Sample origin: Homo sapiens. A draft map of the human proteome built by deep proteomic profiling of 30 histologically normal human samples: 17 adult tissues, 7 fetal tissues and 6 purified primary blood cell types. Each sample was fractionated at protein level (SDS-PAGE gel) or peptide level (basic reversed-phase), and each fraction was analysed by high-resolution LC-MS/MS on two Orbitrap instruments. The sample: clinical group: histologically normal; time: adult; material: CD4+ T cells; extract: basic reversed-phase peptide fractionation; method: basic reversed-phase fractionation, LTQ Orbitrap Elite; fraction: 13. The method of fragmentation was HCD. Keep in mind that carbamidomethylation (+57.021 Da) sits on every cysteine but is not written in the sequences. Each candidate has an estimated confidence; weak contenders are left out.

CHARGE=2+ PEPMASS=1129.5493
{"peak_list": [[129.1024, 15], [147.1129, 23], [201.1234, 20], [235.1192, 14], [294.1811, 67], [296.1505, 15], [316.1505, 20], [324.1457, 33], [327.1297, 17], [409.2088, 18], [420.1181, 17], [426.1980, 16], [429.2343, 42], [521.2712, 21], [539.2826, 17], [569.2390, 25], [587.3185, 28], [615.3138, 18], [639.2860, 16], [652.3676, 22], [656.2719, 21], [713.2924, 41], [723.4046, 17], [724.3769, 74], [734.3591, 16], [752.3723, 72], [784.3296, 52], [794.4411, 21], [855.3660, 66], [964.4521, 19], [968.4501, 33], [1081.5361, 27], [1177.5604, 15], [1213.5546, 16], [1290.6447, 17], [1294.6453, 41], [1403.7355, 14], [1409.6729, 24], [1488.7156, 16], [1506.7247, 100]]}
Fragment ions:
* 147.11 = y1 +K
* 294.18 = y2 +F
* 409.21 = y3 +D
* 569.24 = y4 +C
* 656.27 = y5 +S
* 713.29 = y6 +G
* 784.33 = y7 +A
* 855.37 = y8 +A
* 968.45 = y9 +L
* 1081.54 = y10 +L
* 1294.65 = y12 +NV
* 1409.67 = y13 +N[+0.9840]
* 1506.72 = y14 +P
* 201.12 = b2 +LS
* 429.23 = b4 +LD
* 615.31 = b5 +W
* 752.37 = b6 +H
* 964.45 = b8 +PN[+0.9840]
* 1177.56 = b10 +NV
* 1290.64 = b11 +L
* 1403.74 = b12 +L
* 129.10 = y1-H2O
* 1488.72 = y14-H2O
* 734.36 = b6-H2O
* 587.32 = a5
* 724.38 = a6
* 235.12 = internal HP
* 296.15 = internal WH-CO
* 316.15 = internal SLD
* 324.15 = internal WH
* 327.13 = internal PN[+0.9840]N
* 420.12 = internal GSCD
* 426.20 = internal PN[+0.9840]NV
* 539.28 = internal PN[+0.9840]NVL
* 652.37 = internal PN[+0.9840]NVLL
Putative peptide: LSLDWHPN[+0.9840]NVLLAAGSCDFK - 99%
PTMs: deamidation on N8; Molecular formula: C101H152N26O31S; Monoisotopic mass: 2257.0838 Da; Error: +0.1 ppm; Explained intensity: 92%; Bond coverage: 16 of 19; Order taken from the database: L1-S2, L3-D4, N9-V10